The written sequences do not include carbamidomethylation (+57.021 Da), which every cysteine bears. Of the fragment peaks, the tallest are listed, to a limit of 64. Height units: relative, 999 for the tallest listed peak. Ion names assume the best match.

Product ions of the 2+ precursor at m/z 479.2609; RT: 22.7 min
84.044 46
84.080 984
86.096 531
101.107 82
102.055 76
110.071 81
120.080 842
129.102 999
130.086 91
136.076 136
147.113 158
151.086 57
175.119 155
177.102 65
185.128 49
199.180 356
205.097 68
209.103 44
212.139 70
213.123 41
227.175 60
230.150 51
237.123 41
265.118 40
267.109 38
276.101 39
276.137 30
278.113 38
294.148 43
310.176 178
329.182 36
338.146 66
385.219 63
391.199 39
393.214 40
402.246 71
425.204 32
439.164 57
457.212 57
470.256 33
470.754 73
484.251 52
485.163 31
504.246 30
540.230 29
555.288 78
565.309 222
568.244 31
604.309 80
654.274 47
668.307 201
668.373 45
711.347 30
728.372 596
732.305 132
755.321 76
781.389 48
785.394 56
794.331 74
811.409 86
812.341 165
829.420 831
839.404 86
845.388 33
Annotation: {"175.119": "y1", "402.246": "y3", "565.309": "y4", "728.372": "y5", "829.420": "y6", "230.150": "b2", "393.214": "b3", "385.219": "y3-NH3", "711.347": "y5-NH3", "811.409": "y6-H2O", "212.139": "b2-H2O", "213.123": "b2-NH3", "101.107": "a1", "470.256": "parent-H2O++", "391.199": "int. YNL", "84.080": "immonium K-NH3", "86.096": "immonium L/I", "136.076": "immonium Y"}
Likeliest peptide: KTYYNLR (99%)
Mods: none | Monoisotopic mass: 956.5080 Da | Precursor mass error: -0.7 ppm | Matched intensity: 45% | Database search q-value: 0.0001 | Measured neutral mass: 956.507 Da | Residues whose order the peaks leave open: N5-L6
Likely also present: FGTNDDYK (2+, m/z 480.21): y1 147.113, b2 205.097, y2 310.176, y3 425.204, y4 540.230, y5 654.274, y6 755.321, y7 812.341

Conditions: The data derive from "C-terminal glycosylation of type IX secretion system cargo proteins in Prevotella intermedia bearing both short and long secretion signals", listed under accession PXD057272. The sample comes from Prevotella intermedia ATCC 25611 = DSM 20706. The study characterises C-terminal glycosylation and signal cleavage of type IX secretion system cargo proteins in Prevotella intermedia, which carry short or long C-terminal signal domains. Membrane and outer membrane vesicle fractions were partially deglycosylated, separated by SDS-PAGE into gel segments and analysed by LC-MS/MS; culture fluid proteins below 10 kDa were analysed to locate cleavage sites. The sample: strain: ATCC 25611; medium: brain-heart infusion and tryptic soy broth with hemin, vitamin K and cysteine; time: 24 h growth. Proteins were proteolysed with trypsin. For these measurements the instrument was Orbitrap Fusion Lumos.